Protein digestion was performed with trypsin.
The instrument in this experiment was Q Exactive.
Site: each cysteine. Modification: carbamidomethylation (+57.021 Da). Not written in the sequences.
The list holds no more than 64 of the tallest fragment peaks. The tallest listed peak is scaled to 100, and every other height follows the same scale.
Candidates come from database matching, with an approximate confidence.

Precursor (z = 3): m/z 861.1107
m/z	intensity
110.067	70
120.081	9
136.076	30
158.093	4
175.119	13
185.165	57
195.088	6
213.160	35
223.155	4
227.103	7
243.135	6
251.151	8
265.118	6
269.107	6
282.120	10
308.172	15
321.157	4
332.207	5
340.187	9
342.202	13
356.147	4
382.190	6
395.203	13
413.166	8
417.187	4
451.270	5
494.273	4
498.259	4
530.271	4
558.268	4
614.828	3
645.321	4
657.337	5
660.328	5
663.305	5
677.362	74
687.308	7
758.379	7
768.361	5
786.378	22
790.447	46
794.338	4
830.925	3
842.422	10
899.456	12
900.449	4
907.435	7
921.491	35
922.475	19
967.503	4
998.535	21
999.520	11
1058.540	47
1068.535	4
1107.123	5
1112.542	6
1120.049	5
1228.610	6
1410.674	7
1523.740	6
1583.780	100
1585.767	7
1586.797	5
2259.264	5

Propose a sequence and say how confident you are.
VIEYSGHLVPEEGIHMIPELYR, 99%

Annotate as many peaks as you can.
175.119 y1 | 451.270 y3 | 677.362 y5 | 790.447 y6 | 921.491 y7 | 1058.540 y8 | 614.828 y10++ | 1583.780 y13 | 213.160 b2 | 342.202 b3 | 786.378 b7 | 899.456 b8 | 998.535 b9 | 1410.674 b13 | 830.925 b15++ | 158.093 y1-NH3 | 321.157 y2-NH3 | 660.328 y5-NH3 | 768.361 b7-H2O | 185.165 a2 | 758.379 a7 | 195.088 int GH | 223.155 int HL-CO | 227.103 int PE | 243.135 int IE | 251.151 int HL | 269.107 int HM | 282.120 int SGH | 308.172 int GHL | 340.187 int IPE | 356.147 int PEE | 382.190 int IHM | 395.203 int SGHL | 413.166 int PEEG | 136.076 imm(Y)